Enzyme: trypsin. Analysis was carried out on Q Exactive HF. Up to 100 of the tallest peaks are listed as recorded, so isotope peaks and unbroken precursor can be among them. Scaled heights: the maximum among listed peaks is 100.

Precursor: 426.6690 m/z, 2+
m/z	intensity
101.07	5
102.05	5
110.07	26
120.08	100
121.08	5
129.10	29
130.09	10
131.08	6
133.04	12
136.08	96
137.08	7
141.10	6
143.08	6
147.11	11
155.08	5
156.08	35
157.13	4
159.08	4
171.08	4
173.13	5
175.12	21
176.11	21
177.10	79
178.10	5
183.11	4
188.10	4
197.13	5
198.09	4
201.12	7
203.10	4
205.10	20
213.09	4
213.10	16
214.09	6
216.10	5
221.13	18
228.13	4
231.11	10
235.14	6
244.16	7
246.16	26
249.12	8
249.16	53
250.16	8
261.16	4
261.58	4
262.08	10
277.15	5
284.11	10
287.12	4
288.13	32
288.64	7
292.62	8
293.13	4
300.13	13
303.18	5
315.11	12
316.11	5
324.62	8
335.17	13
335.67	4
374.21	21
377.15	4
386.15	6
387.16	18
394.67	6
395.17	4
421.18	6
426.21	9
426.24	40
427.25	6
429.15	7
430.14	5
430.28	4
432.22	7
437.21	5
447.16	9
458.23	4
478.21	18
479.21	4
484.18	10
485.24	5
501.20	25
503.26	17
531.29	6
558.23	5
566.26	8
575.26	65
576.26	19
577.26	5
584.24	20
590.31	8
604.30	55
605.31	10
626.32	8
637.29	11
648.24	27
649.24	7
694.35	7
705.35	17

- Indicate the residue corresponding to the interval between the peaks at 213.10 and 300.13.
  For a gap of 87.03, the match is serine (S), with residue mass 87.03.

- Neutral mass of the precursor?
  M = (m/z − 1.00728) × 2 = 851.323 Da.

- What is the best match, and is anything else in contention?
  GFM[Oxidation]NSSGH
Confidence: 0.99

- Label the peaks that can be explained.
  156.08 y1, 213.10 y2, 300.13 y3, 387.16 y4, 501.20 y5, 648.24 y6, 324.62 y6²⁺, 205.10 b2, 484.18 y5-NH3, 584.24 y6-CH4SO, 292.62 y6-CH4SO²⁺, 316.11 y6-NH3²⁺, 288.13 b3-CH4SO, 177.10 a2, 394.67 precursor-CH4SO²⁺, 110.07 Imm-H, 120.08 Imm-F, 121.08 Imm-F isotope, 178.10 a2 isotope, 293.13 y6-CH4SO²⁺ isotope, 649.24 y6 isotope

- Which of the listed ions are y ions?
  y1, y2, y3, y4, y5 and y6.